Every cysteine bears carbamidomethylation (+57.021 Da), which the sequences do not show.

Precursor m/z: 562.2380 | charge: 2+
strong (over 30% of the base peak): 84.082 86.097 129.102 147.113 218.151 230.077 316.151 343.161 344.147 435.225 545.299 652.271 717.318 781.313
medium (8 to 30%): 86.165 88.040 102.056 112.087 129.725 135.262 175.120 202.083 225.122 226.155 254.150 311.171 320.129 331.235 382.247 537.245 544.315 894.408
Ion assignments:
imm(L/I): 86.097
imm(D): 88.040
imm(E): 102.056
imm(R-NH3): 112.087
y1: 175.120
a2: 202.083
b2: 230.077
b3: 343.161
y4: 537.245
y5: 652.271
y6-CH4SO: 717.318
y6: 781.313
Ranked matches: {"NDLEDQM[Oxidation]SR": "99%"}
Modified residues: oxidation on M7; Elemental formula: C42H70N14O20S; Monoisotopic mass: 1122.4612 Da; Mass error: +0.3 ppm; Bonds covered: 5 of 8; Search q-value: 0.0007; Protein: WD repeat-containing protein JIP5 (JIP5, Q06214); Organism: Saccharomyces cerevisiae; Neutral mass: 1122.461 Da

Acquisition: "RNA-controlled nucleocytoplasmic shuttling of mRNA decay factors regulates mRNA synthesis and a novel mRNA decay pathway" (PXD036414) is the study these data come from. The analysed material came from Saccharomyces cerevisiae. Sample conditions: treatment: anti-FLAG pull-down (bait Xrn1-FLAG); extract: SDS-PAGE in-gel tryptic digest. Digestion was done with trypsin. Spectra were recorded on Q Exactive using HCD fragmentation.